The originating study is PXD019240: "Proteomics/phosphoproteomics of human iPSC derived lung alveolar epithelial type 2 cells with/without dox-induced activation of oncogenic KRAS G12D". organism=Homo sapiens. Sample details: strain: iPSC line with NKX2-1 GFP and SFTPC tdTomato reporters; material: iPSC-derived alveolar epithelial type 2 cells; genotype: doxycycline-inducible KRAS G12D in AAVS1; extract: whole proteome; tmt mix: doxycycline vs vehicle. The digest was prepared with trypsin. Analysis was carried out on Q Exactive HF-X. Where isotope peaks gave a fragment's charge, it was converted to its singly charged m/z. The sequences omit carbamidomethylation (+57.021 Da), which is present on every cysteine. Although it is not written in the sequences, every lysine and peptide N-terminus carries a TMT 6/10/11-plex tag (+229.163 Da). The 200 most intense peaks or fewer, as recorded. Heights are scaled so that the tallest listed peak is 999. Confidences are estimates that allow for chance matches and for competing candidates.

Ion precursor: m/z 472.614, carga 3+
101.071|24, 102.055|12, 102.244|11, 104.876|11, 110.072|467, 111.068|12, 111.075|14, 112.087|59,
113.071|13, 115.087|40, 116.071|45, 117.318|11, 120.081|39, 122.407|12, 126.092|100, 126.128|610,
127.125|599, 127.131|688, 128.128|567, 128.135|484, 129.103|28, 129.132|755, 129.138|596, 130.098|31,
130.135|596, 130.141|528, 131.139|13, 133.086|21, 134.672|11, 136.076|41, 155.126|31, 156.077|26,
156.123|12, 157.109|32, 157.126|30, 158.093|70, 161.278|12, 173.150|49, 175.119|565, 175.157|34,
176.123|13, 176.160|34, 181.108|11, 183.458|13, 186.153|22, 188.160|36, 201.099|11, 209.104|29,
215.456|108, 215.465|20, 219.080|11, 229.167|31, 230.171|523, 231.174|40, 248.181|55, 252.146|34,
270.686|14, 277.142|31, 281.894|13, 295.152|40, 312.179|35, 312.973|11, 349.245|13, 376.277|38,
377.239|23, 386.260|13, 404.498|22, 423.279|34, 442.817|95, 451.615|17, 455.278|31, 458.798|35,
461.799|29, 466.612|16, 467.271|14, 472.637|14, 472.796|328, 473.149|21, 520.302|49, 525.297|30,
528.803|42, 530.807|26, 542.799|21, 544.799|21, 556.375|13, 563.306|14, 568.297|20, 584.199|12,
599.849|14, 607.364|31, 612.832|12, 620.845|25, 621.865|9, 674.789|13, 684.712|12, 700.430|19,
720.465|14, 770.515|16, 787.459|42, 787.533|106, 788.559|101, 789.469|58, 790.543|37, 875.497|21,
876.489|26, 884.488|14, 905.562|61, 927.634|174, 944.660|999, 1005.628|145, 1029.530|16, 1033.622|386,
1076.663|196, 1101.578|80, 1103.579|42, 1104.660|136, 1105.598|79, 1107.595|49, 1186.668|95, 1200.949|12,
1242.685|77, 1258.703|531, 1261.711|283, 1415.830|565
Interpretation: FGKGGQAHR (very high, 98%)
Mods: only the fixed ones
Elemental formula: C57[13C]8H104N18[15N]2O15
Calculated monoisotopic mass: 1414.8199 Da
Intensity explained: 64%
Backbone bonds with an ion: 6 of 8
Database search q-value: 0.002
From protein: Succinate dehydrogenase [ubiquinone] flavoprotein subunit, mitochondrial (SDHA, P31040)
Residues: 180-188
Measured neutral mass: 1414.820 Da
Fragment ions:
- immonium Q, 101.071
- immonium H, 110.072
- immonium H M+1, 111.075
- immonium R-NH3, 112.087
- immonium F, 120.081
- tag reporter, 126.128
- tag reporter, 127.125
- tag reporter, 127.131
- tag reporter, 128.128
- tag reporter, 128.135
- tag reporter, 129.132
- tag reporter, 129.138
- tag reporter, 130.135
- tag reporter, 130.141
- tag reporter, 131.139
- y1-H2O, 157.109
- y1-NH3, 158.093
- y1, 175.119
- y1 M+1, 176.123
- intact tag, 230.171
- intact tag M+1, 231.174
- y2-NH3, 295.152
- y2, 312.179
- a1, 349.245
- b1, 377.239
- precursor-H2O^3+, 466.612
- y8^2+, 520.302
- y5, 568.297
- b5, 905.562
- a6, 1005.628
- b6, 1033.622
- a7, 1076.663
- b7, 1104.660
- precursor, 1415.830